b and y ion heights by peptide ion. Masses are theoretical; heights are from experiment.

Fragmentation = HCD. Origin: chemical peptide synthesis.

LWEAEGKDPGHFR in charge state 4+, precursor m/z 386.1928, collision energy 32
mz=175.119; relInt=33; ann=y1
mz=230.127; relInt=23; ann=y3^2
mz=258.638; relInt=5; ann=y4^2
mz=300.171; relInt=7; ann=b2
mz=305.159; relInt=5; ann=y8^3
mz=307.164; relInt=100; ann=y5^2
mz=322.187; relInt=18; ann=y2
mz=364.677; relInt=6; ann=y6^2
mz=428.725; relInt=4; ann=y7^2
mz=457.236; relInt=16; ann=y8^2
mz=459.246; relInt=19; ann=y3
mz=465.222; relInt=4; ann=b8^2
mz=516.268; relInt=34; ann=y4
mz=521.757; relInt=12; ann=y9^2
mz=557.275; relInt=21; ann=y10^2
mz=613.320; relInt=87; ann=y5
mz=621.797; relInt=10; ann=y11^2
mz=728.347; relInt=18; ann=y6
mz=913.464; relInt=6; ann=y8

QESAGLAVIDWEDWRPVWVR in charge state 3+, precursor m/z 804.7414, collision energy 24
mz=175.119; relInt=3; ann=y1
mz=258.108; relInt=21; ann=b2
mz=345.140; relInt=7; ann=b3
mz=499.788; relInt=17; ann=y7^2
mz=714.862; relInt=17; ann=y10^2
mz=772.376; relInt=18; ann=y11^2
mz=828.918; relInt=58; ann=y12^2
mz=878.452; relInt=62; ann=y13^2
mz=913.970; relInt=100; ann=y14^2
mz=970.513; relInt=15; ann=y15^2
mz=998.568; relInt=5; ann=y7
mz=999.023; relInt=48; ann=y16^2
mz=1034.542; relInt=17; ann=y17^2
mz=1078.058; relInt=56; ann=y18^2
mz=1142.579; relInt=6; ann=y19^2

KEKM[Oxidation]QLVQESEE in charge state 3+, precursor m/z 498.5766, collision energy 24
mz=148.060; relInt=100; ann=y1
mz=258.145; relInt=1; ann=b2
mz=277.103; relInt=7; ann=y2
mz=331.171; relInt=1; ann=b5^2
mz=364.135; relInt=3; ann=y3
mz=386.240; relInt=1; ann=b3
mz=387.713; relInt=2; ann=b6^2
mz=437.247; relInt=7; ann=b7^2
mz=493.178; relInt=1; ann=y4
mz=501.276; relInt=13; ann=b8^2
mz=533.275; relInt=1; ann=b4
mz=565.797; relInt=39; ann=b9^2
mz=609.313; relInt=47; ann=b10^2
mz=621.236; relInt=1; ann=y5
mz=661.334; relInt=2; ann=b5
mz=673.835; relInt=88; ann=b11^2
mz=774.418; relInt=2; ann=b6
mz=873.486; relInt=5; ann=b7
mz=1001.545; relInt=1; ann=b8